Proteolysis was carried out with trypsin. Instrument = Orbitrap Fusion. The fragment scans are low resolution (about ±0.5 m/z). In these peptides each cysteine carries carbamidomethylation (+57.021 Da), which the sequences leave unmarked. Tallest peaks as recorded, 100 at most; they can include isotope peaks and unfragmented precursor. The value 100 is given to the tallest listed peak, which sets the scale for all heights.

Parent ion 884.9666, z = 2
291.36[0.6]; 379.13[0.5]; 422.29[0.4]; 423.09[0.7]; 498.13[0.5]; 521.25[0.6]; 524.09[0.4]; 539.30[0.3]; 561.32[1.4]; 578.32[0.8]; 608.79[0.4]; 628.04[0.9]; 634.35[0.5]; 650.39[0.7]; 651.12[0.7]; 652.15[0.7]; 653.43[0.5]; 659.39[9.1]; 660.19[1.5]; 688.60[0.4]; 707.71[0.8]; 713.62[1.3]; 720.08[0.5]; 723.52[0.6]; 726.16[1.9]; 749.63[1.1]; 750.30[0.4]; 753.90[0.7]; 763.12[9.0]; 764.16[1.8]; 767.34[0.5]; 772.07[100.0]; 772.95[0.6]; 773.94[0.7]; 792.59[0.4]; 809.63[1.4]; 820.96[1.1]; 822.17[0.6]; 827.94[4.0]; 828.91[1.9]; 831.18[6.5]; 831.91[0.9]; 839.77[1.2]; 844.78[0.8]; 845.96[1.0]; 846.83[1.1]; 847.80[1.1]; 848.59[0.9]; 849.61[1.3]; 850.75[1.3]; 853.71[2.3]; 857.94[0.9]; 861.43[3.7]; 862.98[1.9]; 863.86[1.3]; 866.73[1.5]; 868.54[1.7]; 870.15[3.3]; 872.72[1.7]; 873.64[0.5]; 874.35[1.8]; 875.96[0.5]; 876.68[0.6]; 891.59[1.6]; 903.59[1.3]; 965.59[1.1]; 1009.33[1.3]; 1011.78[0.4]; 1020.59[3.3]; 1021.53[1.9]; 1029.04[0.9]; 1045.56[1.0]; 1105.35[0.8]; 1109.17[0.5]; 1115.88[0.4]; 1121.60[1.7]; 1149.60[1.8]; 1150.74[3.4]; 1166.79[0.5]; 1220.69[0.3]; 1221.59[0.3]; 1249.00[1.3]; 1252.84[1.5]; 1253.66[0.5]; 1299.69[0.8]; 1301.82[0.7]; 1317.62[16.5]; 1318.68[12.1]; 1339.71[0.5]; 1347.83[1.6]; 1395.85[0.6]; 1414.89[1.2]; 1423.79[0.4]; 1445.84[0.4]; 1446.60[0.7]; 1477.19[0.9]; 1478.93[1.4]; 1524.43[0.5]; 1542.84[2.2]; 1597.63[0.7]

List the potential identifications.
LIPKPAEEGQQGVMSGK
ID confidence: 99%

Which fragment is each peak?
659.39 = y13++, 763.12 = y15-H2O++, 772.07 = y15++, 861.43 = b8-NH3+, 1020.59 = y10+, 1021.53 = y10+ isotope, 1317.62 = y13+, 1318.68 = y13+ isotope, 1542.84 = y15+